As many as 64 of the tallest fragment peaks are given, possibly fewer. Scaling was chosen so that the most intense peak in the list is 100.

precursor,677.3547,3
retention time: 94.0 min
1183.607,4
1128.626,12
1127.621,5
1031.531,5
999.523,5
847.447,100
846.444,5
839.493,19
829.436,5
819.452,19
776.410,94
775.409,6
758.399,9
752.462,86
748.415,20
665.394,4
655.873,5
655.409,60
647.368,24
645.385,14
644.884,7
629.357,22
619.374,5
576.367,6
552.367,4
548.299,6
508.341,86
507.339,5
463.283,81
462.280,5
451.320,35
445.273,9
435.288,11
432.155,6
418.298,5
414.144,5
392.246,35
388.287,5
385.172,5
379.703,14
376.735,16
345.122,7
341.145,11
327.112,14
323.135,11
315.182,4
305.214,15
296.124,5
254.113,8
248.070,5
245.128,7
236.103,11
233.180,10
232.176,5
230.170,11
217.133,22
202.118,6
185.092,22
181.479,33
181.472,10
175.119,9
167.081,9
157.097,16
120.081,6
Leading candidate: [TMTpro]-SAPSEAPSC[Carbamidomethyl]SPFGK[TMTpro]
Assignment confidence: very strong
PTMs: a TMTpro tag on the N-terminus, carbamidomethylation on C9 and a TMTpro tag on K14
Mass error: -0.6 ppm
Intensity explained: 78%
Backbone bonds with an ion: 11 of 13
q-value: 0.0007
Observed mass: 2029.042 Da
Cleavage: one end was not made by the enzyme
Annotation:
| m/z | ion |
|---|---|
| 120.081 | F immonium |
| 157.097 | internal-PS-CO |
| 167.081 | internal-PS-H2O |
| 185.092 | internal-PS |
| 217.133 | internal-PF-CO |
| 245.128 | internal-PF |
| 248.070 | internal-SC[Carbamidomethyl] |
| 305.214 | cleaved tag |
| 327.112 | internal-PSC[Carbamidomethyl]-H2O |
| 345.122 | internal-PSC[Carbamidomethyl] |
| 376.735 | y4^2+ |
| 385.172 | internal-APSE |
| 392.246 | b1 |
| 432.155 | internal-PSC[Carbamidomethyl]S |
| 435.288 | a2 |
| 445.273 | b2-H2O |
| 451.320 | y1 |
| 463.283 | b2 |
| 508.341 | y2 |
| 619.374 | a4 |
| 629.357 | b4-H2O |
| 647.368 | b4 |
| 655.409 | y3 |
| 748.415 | a5 |
| 752.462 | y4 |
| 758.399 | b5-H2O |
| 776.410 | b5 |
| 819.452 | a6 |
| 829.436 | b6-H2O |
| 839.493 | y5 |
| 847.447 | b6 |
| 999.523 | y6 |
| 1031.531 | b8 |
| 1183.607 | y8 |

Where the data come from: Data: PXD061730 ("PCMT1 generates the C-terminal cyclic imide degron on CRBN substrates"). The study's record names Homo sapiens and Mus musculus. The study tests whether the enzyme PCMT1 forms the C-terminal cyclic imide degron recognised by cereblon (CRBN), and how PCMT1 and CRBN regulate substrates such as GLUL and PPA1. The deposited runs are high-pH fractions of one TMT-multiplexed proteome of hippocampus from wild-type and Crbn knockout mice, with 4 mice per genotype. Recorded for this sample: run type: fraction series; material: hippocampus; tmt channels: wild type and Crbn knockout mice (4 each); fraction: 10. The digesting enzyme was trypsin. Fragmentation was carried out by HCD, with Orbitrap Eclipse as the instrument.